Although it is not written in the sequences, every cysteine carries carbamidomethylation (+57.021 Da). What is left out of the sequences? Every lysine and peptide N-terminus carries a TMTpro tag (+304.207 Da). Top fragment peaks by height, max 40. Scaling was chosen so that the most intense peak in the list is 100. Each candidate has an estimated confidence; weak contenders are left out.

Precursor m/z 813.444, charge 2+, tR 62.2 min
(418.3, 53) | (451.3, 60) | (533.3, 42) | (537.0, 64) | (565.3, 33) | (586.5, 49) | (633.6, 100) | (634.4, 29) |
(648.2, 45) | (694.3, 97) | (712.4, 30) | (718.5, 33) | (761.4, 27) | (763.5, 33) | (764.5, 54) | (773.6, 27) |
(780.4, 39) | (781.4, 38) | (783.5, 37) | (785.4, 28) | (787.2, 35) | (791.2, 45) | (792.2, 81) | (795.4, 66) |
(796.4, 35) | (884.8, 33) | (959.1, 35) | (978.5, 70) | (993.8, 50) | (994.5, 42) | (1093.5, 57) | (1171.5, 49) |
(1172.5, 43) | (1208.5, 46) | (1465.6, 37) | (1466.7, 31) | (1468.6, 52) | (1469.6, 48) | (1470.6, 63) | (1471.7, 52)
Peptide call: IDDSTVAGVAFAR
Assignment confidence: fairly confident, 90%
Chemical formula: C65[13C]7H117N17[15N]2O23
Monoisotopic mass: 1624.8745 Da
Matched intensity: 17%
Bonds covered: 3 of 12
Species: Homo sapiens
Observed mass: 1624.873 Da
What each peak is:
b1 418.3
b2 533.3
b3 648.2
y10 978.5
y11 1093.5
y12 1208.5

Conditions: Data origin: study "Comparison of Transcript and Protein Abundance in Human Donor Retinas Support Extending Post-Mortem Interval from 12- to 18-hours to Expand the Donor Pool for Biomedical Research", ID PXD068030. The sample derives from Homo sapiens. The sample: material: retina (macular punch inferior to fovea); mixed in multiplex: post-mortem interval 12 h and 18 h, 7 donors; fraction: high pH fraction 22% acetonitrile. Digest: trypsin. Instrument: Orbitrap Eclipse (fragmentation by CID). MS2 resolution: low (0.5 m/z tolerance).